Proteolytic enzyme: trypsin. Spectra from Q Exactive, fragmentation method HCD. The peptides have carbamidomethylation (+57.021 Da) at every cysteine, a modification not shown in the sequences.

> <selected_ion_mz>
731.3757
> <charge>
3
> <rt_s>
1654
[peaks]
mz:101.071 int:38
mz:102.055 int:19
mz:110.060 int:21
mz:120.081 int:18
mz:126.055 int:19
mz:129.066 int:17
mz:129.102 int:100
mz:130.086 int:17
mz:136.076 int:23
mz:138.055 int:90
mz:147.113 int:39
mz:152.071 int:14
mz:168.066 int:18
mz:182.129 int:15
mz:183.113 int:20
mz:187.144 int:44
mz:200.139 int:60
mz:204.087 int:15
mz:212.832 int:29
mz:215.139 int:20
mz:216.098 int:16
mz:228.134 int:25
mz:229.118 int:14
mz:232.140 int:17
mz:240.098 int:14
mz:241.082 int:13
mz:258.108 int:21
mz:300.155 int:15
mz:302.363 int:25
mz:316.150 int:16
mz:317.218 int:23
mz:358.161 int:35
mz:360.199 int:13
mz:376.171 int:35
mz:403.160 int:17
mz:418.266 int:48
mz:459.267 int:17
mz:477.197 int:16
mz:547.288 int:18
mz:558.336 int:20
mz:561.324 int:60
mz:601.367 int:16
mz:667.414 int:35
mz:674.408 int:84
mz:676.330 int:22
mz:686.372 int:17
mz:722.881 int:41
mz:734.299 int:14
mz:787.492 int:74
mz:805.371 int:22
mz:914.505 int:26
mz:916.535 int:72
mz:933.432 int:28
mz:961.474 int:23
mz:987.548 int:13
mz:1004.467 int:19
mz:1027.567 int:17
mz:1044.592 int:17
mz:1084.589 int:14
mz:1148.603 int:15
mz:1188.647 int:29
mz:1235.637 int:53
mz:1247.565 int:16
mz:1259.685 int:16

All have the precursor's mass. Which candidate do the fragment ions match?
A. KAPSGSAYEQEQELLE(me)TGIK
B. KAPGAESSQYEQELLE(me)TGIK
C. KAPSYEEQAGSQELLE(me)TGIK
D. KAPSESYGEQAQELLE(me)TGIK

C = KAPSYEEQAGSQELLE(me)TGIK. Compare the matched b and y ions: 9 for A, 9 for B, 16 for C and 9 for D.

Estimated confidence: 90%
Peak labels: 101.07 immonium Q, 102.06 immonium E, 129.07 int(AG), 129.10 y1-H2O, 130.09 y1-NH3, 136.08 immonium Y, 147.11 y1, 182.13 b2-H2O, 183.11 b2-NH3, 200.14 b2, 216.10 int(SQ), 240.10 int(EQ-H2O), 258.11 int(EQ), 317.22 y3, 418.27 y4, 477.20 int(PSYE), 547.29 b5, 561.32 y5, 674.41 y6, 676.33 b6, 734.30 int(PSYEEQ), 787.49 y7, 805.37 b7, 916.54 y8, 933.43 b8, 1004.47 b9, 1027.57 y9-NH3, 1044.59 y9, 1188.65 y11, 1259.69 y12